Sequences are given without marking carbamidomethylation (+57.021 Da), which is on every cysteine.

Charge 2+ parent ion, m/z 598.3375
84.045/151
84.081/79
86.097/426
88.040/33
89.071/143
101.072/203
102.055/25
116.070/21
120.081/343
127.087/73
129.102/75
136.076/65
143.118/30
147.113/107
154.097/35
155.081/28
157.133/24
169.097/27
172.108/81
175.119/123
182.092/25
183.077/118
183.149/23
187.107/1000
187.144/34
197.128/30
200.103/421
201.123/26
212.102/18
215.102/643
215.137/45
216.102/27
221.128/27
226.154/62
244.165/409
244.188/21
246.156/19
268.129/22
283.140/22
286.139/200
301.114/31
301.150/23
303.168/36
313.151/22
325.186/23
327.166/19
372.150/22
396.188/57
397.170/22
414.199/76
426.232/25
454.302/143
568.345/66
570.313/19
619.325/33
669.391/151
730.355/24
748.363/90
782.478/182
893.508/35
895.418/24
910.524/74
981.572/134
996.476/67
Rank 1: DVAQLTNPLPK (confidence 0.99)
Molecular formula: C53H90N14O17 | Monoisotopic mass: 1194.6608 Da | Explained intensity: 74% | Observed mass: 1194.660 Da | Residues whose order the peaks leave open: D1-V2, P8-L9
Fragment ions:
187.107,a2
215.102,b2
86.097,imm L/I
200.103,int. AQ
244.165,y2
101.072,imm Q
286.139,b3
782.478,y7
84.045,imm Q-NH3
669.391,y6
454.302,y4
981.572,y9
147.113,y1
172.108,int. AQ-CO
84.081,imm K-NH3
414.199,b4
129.102,y1-H2O
568.345,y5
226.154,y2-H2O
396.188,b4-H2O
215.137,int. LT
893.508,y8-NH3
187.144,int. LT-CO
88.040,a1
197.128,int. LT-H2O
426.232,int. LTNP
325.186,int. NPL
313.151,int. TNP
397.170,b4-NH3
268.129,b3-H2O
212.102,int. NP

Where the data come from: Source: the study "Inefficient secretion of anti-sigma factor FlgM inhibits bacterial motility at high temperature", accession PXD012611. Organism(s): Escherichia coli. Conditions of this sample: run type: fraction series; material: cells; pool: peptides of all growth temperatures (37°C and 42°C); extract: high pH reversed-phase peptide fraction. For digestion, trypsin was used. Instrument | Q Exactive.